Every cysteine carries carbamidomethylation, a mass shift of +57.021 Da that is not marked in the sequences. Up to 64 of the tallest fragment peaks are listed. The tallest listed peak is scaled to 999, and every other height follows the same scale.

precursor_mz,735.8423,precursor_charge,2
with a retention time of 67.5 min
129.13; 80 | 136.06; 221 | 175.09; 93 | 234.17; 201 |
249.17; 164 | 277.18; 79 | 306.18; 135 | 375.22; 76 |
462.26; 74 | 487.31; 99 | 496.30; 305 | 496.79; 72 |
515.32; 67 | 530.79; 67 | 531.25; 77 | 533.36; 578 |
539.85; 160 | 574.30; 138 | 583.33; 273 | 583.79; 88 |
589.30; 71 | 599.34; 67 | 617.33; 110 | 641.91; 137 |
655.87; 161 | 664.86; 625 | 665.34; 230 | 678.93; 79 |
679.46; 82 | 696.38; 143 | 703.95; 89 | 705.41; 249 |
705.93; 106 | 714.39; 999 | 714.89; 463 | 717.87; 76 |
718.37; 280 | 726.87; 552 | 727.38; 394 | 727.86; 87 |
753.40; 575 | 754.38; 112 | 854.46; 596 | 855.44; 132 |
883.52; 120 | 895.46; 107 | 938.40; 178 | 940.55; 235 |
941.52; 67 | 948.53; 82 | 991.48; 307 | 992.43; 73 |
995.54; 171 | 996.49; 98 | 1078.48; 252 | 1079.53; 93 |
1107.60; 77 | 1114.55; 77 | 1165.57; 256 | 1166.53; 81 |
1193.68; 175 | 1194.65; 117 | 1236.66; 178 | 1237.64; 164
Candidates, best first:
#1 [+43.0058]-VYSSHTGYPGGFR: 85%
#2 another sequence or form: 15%
Mods: carbamylation on the N-terminus; Molecular formula: C66H91N19O20; Mass error: +0.9 ppm; Share of listed intensity explained: 56%; Backbone bonds with an ion: 9 of 12; Source protein: Large ribosomal subunit protein uL13m (MRPL13, Q9BYD1); Protein positions: 76-88; Species: Homo sapiens; Neutral mass: 1469.670 Da; Order not shown by the fragments: P9-F12
Ions assigned:
Imm-Y	136.06
y1	175.09
b2	306.18
b3-H2O	375.22
b4-H2O	462.26
y9-H2O²⁺	487.31
y9²⁺	496.30
y5-H2O	515.32
y10-H2O²⁺	530.79
y5	533.36
y10²⁺	539.85
y11-H2O²⁺	574.30
y11²⁺	583.33
a5	589.30
b5-H2O	599.34
b5	617.33
y12-H2O²⁺	655.87
y12²⁺	664.86
y6	696.38
b6	718.37
prec-H2O²⁺	726.87
y7	753.40
y7+i	754.38
y8	854.46
y8+i	855.44
b8	938.40
y9	991.48
y9+i	992.43
y10	1078.48
y10+i	1079.53
y11	1165.57
y11+i	1166.53

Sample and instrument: Organism(s): Homo sapiens. Protease used: trypsin. Fragmentation: HCD; instrument: Orbitrap Fusion Lumos. Low-resolution MS/MS; allow 0.5 m/z on fragment masses.